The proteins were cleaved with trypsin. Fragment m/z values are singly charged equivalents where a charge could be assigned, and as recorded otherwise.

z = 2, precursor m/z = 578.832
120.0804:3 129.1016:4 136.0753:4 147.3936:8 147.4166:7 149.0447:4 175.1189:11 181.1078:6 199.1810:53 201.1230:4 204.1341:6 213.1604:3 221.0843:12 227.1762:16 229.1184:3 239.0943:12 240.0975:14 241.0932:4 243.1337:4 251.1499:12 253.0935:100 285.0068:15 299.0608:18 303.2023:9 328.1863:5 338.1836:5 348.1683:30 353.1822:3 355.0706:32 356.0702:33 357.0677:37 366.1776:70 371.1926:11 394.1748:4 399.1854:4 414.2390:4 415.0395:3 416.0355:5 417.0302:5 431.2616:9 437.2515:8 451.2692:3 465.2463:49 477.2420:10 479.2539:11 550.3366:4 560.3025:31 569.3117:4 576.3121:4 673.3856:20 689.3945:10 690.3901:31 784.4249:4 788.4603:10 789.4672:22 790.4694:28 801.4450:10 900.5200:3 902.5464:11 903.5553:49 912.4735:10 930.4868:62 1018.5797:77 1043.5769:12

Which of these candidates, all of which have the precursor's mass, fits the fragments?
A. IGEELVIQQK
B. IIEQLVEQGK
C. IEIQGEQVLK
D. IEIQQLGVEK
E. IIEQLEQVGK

Final answer: E, IIEQLEQVGK.

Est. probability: 99%
Fragment annotation: y8 (930.4868), a2 (199.1810), y5 (560.3025), y6 (673.3856), b2 (227.1762), y9 (1043.5769), int. IEQ (371.1926), y8-H2O (912.4735), y7 (801.4450), y3 (303.2023), y4 (431.2616), y2 (204.1341), y7-NH3 (784.4249), y1-H2O (129.1016), y4-NH3 (414.2390), int. IEQ-H2O (353.1822)